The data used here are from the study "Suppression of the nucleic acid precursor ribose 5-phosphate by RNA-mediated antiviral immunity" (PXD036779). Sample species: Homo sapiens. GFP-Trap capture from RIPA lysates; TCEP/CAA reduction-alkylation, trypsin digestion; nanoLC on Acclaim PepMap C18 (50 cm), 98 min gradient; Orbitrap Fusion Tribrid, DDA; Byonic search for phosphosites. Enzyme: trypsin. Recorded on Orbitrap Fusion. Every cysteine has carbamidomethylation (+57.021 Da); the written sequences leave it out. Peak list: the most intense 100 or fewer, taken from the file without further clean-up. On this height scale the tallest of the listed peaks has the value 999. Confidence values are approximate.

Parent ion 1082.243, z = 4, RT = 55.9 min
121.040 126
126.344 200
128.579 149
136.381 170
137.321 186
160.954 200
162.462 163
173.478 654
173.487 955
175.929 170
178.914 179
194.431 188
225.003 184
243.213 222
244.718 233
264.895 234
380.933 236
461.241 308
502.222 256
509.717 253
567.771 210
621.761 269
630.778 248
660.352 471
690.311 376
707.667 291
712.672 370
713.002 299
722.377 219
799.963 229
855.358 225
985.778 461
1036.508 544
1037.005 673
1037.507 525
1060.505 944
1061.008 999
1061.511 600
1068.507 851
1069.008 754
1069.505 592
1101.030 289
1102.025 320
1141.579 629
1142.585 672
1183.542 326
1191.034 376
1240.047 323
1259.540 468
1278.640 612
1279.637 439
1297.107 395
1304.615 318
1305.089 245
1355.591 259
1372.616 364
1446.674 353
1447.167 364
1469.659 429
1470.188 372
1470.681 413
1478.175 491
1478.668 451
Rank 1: [Acetyl]-MNQTDKNQQEIPSYLNDEPPEGSM[Oxidation]KDHPQQQPGMLSR
Estimated probability: 0.45
Lower-ranked matches: [Acetyl]-M[Oxidation]NQTDKNQQEIPSYLNDEPPEGSMKDHPQQQPGMLSR (confidence 0.15)
The site of the modification is ambiguous.
Peak labels for the leading candidate: 660.352: y(6) | 1141.579: y(10) | 1278.640: y(11) | 1068.507: y(19)²⁺ | 712.672: y(19)³⁺ | 1259.540: b(10) | 1372.616: b(11) | 1469.659: b(12) | 1355.591: b(35)³⁺ | 1036.508: y(19)-CH4SO²⁺ | 621.761: b(10)-NH3²⁺ | 461.241: internal-IPSY | 690.311: internal-PSYLND | 713.002: y(19)³⁺ iso1 | 1037.005: y(19)-CH4SO²⁺ iso1 | 1037.507: y(19)-CH4SO²⁺ iso2 | 1069.008: y(19)²⁺ iso1 | 1069.505: y(19)²⁺ iso2 | 1142.585: y(10) iso1 | 1279.637: y(11) iso1